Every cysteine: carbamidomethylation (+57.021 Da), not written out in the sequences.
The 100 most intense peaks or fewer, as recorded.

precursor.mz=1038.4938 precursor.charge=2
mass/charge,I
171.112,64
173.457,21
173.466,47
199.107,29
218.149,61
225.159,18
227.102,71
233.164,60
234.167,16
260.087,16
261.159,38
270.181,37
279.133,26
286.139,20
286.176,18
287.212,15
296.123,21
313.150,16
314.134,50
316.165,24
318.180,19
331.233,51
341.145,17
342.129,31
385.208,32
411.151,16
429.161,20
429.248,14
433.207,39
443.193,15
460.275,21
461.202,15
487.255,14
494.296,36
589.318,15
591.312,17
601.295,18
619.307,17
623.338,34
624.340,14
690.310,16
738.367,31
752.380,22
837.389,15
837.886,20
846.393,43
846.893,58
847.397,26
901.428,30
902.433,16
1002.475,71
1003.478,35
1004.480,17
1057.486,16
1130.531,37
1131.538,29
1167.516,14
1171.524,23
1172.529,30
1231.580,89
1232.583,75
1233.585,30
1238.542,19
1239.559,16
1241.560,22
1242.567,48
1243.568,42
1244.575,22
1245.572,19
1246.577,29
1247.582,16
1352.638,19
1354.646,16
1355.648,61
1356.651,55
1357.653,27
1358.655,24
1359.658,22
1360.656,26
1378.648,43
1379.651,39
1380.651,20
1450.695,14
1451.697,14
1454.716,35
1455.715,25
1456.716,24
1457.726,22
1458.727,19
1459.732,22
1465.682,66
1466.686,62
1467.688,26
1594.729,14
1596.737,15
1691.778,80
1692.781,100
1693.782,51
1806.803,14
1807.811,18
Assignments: 218.149 (y2 +AK), 331.233 (y3 +I), 494.296 (y4 +Y), 623.338 (y5 +E), 738.367 (y6 +D), 901.428 (y7 +Y), 1002.475 (y8 +T), 1130.531 (y9 +Q), 1231.580 (y10 +T), 1378.648 (y11 +F), 1465.682 (y12 +S), 1594.729 (y13 +E), 1691.778 (y14 +P), 846.393 (y14^2), 1806.803 (y15 +D), 171.112 (b2 +GI), 270.181 (b3 +V), 385.208 (b4 +D), 837.389 (y14-18^2), 837.886 (y14-17^2), 1057.486 (b10-17), 296.123 (internal-PES-18), 314.134 (internal-PES), 342.129 (internal-DPE), 429.161 (internal-DPES), 461.202 (internal-PESF), 690.310 (internal-PESFTQ), 624.340 (y5 iso1), 846.893 (y14^2 iso1), 847.397 (y14^2 iso2), 902.433 (y7 iso1), 1003.478 (y8 iso1), 1004.480 (y8 iso2), 1131.538 (y9 iso1), 1232.583 (y10 iso1), 1233.585 (y10 iso2), 1379.651 (y11 iso1), 1380.651 (y11 iso2), 1466.686 (y12 iso1), 1467.688 (y12 iso2), 1692.781 (y14 iso1), 1693.782 (y14 iso2), 1807.811 (y15 iso1)
Candidates, best first:
- GIVDPESFTQTYDEYIAK: confident, 99%
Mods: none | Cleavages seen: 15 of 17 | Measured neutral mass: 2074.973 Da

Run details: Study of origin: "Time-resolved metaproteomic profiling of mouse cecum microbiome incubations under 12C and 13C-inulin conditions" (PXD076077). Cleaved with trypsin. Which instrument and fragmentation? Orbitrap Fusion and HCD.